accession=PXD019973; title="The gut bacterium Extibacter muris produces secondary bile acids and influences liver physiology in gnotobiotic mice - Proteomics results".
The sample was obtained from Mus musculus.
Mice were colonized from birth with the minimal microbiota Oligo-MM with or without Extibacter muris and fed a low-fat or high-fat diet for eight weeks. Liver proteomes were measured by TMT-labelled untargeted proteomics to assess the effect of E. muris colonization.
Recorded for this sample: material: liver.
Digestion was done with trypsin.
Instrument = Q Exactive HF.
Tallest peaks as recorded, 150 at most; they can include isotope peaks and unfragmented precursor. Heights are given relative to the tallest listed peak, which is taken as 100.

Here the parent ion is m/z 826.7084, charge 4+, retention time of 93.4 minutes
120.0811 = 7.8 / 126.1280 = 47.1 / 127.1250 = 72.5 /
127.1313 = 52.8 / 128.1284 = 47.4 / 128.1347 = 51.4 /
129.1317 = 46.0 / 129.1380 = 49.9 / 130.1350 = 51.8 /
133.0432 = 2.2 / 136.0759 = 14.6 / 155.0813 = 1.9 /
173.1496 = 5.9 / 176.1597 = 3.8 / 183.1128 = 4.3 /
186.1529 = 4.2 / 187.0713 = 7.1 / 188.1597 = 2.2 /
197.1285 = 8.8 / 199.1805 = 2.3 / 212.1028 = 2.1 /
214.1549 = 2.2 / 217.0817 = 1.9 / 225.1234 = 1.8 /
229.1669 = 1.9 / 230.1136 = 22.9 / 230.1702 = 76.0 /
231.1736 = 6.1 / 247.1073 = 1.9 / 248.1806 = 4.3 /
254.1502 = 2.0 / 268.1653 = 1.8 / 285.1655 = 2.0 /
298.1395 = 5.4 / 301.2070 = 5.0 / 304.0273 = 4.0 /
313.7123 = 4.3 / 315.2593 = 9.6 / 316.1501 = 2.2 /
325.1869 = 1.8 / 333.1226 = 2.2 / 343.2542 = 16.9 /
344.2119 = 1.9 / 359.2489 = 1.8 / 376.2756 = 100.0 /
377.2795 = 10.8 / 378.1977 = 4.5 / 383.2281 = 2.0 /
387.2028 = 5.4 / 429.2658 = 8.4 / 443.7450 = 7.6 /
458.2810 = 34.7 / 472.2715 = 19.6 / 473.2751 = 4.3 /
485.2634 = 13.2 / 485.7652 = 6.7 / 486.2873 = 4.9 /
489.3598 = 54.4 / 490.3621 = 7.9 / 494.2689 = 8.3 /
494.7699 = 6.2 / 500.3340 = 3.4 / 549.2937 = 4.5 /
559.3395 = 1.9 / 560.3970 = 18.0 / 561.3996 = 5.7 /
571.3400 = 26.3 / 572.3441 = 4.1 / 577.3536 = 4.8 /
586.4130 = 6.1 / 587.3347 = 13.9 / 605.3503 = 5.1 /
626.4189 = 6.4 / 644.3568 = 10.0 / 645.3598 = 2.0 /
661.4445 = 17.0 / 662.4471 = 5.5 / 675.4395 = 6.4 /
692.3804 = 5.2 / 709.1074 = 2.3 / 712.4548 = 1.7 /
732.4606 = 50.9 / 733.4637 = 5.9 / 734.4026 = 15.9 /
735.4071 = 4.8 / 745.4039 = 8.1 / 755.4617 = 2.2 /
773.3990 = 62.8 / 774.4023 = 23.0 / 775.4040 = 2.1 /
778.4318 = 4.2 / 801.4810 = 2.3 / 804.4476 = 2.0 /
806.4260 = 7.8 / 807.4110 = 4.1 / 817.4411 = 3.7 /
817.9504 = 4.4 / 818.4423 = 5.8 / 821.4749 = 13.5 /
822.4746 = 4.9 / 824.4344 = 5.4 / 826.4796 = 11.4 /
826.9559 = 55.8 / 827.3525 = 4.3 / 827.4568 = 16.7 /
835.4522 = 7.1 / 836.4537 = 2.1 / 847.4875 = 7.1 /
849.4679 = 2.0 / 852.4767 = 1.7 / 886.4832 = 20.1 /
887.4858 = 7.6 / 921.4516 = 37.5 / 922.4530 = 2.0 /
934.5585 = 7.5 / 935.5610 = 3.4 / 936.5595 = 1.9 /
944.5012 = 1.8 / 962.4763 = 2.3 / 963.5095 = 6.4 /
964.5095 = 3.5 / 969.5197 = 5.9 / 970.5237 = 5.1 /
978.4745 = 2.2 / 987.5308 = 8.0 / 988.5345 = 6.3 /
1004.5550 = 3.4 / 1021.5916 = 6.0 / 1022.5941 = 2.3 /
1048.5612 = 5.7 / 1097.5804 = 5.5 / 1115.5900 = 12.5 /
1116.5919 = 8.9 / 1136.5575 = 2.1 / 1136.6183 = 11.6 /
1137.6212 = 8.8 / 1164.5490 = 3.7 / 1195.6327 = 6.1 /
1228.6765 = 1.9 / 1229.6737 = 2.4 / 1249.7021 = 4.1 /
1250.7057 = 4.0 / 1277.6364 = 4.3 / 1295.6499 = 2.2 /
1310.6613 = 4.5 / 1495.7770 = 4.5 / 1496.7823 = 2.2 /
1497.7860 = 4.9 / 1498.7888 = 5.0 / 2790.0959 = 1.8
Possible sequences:
1. [TMT6plex]-NQVYTQLSEVDQVK[TMT6plex]EDLTEHIK[TMT6plex] - 0.90
Modifications: a TMT 6/10/11-plex tag on the N-terminus, a TMT 6/10/11-plex tag on K14 and a TMT 6/10/11-plex tag on K22; Calculated mass: 3302.7967 Da; Bond coverage: 10 of 21; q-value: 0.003; Taxon: Mus musculus
Matched peaks:
376.2756  y1
489.3598  y2
626.4189  y3
313.7123  y3++
755.4617  y4
987.5308  y21+++
344.2119  b1
472.2715  b2
571.3400  b3
734.4026  b4
835.4522  b5
963.5095  b6
359.2489  y1-NH3
817.4411  b5-H2O
298.1395  internal SEV-H2O
316.1501  internal SEV
136.0759  immonium Y
230.1702  intact tag
126.1280  tag reporter
127.1250  tag reporter
127.1313  tag reporter
128.1284  tag reporter
128.1347  tag reporter
129.1317  tag reporter
129.1380  tag reporter
130.1350  tag reporter
231.1736  intact tag iso1
377.2795  y1 iso1
473.2751  b2 iso1
490.3621  y2 iso1
572.3441  b3 iso1
735.4071  b4 iso1
836.4537  b5 iso1
964.5095  b6 iso1